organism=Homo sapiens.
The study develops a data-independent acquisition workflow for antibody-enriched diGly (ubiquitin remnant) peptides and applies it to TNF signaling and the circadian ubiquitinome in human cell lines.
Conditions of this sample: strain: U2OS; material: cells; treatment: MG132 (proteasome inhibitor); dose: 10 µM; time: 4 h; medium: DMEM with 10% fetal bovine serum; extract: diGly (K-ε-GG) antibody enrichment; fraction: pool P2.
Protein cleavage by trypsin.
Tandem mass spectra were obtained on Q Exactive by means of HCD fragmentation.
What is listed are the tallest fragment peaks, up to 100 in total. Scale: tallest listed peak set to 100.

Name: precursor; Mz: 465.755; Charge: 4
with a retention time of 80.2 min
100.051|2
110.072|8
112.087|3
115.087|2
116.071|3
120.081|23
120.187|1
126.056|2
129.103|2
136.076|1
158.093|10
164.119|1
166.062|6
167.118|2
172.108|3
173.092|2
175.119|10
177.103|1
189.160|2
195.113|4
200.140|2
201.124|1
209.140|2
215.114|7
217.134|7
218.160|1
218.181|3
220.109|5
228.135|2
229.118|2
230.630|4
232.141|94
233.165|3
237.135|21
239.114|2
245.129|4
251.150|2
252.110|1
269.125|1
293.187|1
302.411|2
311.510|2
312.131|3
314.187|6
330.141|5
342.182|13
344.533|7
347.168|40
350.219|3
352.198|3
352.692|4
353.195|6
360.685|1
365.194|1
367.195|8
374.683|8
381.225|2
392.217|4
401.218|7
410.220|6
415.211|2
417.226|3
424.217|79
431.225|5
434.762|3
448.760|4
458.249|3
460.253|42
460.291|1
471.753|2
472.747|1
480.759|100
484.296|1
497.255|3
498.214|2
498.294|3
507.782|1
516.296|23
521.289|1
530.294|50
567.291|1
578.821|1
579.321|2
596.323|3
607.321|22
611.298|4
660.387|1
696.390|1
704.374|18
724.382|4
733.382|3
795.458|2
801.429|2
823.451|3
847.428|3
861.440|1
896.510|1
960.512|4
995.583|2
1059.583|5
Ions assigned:
Imm-H	110.072
Imm-R-NH3	112.087
Imm-F	120.081
y1-NH3	158.093
int PP-CO	167.118
y1	175.119
int PP	195.113
int NL-CO	200.140
int LD-CO	201.124
a2	209.140
y2-NH3	215.114
int PF-CO	217.134
int NL	228.135
int LD	229.118
y4++	230.630
y2	232.141
b2	237.135
int PF	245.129
int HL	251.150
int HN	252.110
y3-NH3	330.141
int PPF	342.182
y3	347.168
b3	350.219
y6++	352.692
int HNL	365.194
b6++	367.195
y7++	401.218
b7-H2O++	415.211
b7++	424.217
y4	460.253
b8-H2O++	471.753
b8++	480.759
b4	497.255
int M[Oxidation]VHN	498.214
y9-H2O++	498.294
b9-H2O++	521.289
b9++	530.294
b10++	578.821
b10++ iso1	579.321
b5	596.323
y5	607.321
y6	704.374
b6	733.382
y7	801.429
b7	847.428
b8-CH4SO	896.510
b8	960.512
b9-CH4SO	995.583
b9	1059.583
Interpretation: VHLM[Oxidation]VHNLVPPFLDGR
Certainty: very high
Chemical formula: C85H134N24O21S
Theoretical neutral mass: 1858.9876 Da
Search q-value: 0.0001
Organism: Homo sapiens
Observed mass: 1858.991 Da
Residues the ladder does not order: V1-H2